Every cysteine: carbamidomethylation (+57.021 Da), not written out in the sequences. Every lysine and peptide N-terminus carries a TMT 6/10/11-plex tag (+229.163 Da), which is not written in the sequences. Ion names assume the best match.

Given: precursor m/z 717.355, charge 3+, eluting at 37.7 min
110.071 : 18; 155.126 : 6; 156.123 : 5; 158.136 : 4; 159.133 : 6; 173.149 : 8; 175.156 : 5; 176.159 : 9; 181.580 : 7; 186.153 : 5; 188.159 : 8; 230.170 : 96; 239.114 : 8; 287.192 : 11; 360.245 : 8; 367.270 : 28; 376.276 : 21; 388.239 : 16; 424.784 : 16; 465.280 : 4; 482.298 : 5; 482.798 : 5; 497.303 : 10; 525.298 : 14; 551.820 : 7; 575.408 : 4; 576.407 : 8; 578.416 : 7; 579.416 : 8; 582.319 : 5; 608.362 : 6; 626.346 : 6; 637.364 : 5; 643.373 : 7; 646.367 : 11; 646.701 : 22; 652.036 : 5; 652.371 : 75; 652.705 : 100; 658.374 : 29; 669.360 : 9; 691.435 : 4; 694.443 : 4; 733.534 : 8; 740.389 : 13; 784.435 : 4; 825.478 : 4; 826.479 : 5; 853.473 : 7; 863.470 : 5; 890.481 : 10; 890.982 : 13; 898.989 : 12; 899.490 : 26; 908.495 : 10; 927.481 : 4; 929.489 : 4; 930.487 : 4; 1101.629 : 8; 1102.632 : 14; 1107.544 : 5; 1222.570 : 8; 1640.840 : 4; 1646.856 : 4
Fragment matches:
m/z 376.276: y1
m/z 733.534: y2
m/z 367.270: y2^2+
m/z 424.784: y3^2+
m/z 482.298: y4^2+
m/z 287.192: b1
m/z 388.239: b2
m/z 525.298: b3
m/z 626.346: b4
m/z 740.389: b5
m/z 853.473: b6
m/z 360.245: a2
m/z 497.303: a3
m/z 825.478: a6
m/z 110.071: immonium H
m/z 230.170: cleaved tag
m/z 482.798: y4^2+ iso1
Best hit: GTHTNIS[Phospho]S[Phospho]DDKK, probability 99%
Intensity explained: 35%
Backbone bonds with an ion: 10 of 11
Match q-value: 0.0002
Protein's organism: Plasmodium falciparum
Neutral mass: 2149.043 Da

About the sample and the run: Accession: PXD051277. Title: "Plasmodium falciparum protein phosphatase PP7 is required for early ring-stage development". This one is from Plasmodium falciparum 3D7. The sample: strain: 3D7 DiCre PP7-HA:loxP; material: schizonts (saponin-lysed parasite pellet); medium: RPMI 1640 with Albumax II in human erythrocytes; extract: SMOAC phosphopeptide enrichment, basic reversed-phase fractionation; tmt channels: vehicle (DMSO) vs rapamycin-induced PP7 disruption, 5 each; fraction: fraction 4. Proteins were cut into peptides with trypsin. Mass spectrometer: Orbitrap Eclipse. Fragmentation method: HCD.